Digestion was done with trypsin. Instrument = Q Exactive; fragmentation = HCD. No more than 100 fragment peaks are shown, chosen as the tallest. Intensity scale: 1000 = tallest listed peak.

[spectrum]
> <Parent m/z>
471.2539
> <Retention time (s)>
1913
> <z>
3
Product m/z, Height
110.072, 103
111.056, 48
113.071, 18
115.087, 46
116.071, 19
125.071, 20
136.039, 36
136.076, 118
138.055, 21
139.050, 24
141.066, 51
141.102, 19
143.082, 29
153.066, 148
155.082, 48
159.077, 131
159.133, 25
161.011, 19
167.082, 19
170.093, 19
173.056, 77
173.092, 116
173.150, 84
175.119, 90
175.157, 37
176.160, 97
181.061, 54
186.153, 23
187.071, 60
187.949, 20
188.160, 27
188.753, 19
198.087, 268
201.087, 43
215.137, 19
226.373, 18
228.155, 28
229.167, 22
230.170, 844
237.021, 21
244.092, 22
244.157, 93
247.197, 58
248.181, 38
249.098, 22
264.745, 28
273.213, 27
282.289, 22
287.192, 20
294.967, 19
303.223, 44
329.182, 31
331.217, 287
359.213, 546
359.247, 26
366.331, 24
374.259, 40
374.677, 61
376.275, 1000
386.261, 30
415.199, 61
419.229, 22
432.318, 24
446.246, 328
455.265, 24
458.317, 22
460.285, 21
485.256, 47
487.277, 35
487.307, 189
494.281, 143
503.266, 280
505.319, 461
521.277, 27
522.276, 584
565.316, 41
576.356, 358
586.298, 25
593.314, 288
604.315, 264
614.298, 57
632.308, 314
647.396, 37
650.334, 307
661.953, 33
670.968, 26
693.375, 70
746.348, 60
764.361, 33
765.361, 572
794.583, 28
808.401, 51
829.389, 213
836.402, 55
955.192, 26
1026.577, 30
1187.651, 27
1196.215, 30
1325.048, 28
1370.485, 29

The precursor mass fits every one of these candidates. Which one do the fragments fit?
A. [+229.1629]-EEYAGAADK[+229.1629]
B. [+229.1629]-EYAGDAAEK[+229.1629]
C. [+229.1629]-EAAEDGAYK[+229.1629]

[+229.1629]-EYAGDAAEK[+229.1629] (B). How many b and y ions does each candidate match? 2 for A, 10 for B and 2 for C.

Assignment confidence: 99%
Fragment assignments:
376.275 y1
505.319 y2
576.356 y3
647.396 y4
359.213 b1
522.276 b2
593.314 b3
650.334 b4
765.361 b5
836.402 b6
359.247 y1-NH3
487.307 y2-H2O
244.157 y2-H2O 2+
331.217 a1
494.281 a2
565.316 a3
808.401 a6
115.087 int AA-CO
143.082 int AA
159.077 int DA-CO
173.056 int GD
173.092 int AE-CO
187.071 int DA
201.087 int AE
244.092 int AGD
136.076 imm Y
230.170 intact tag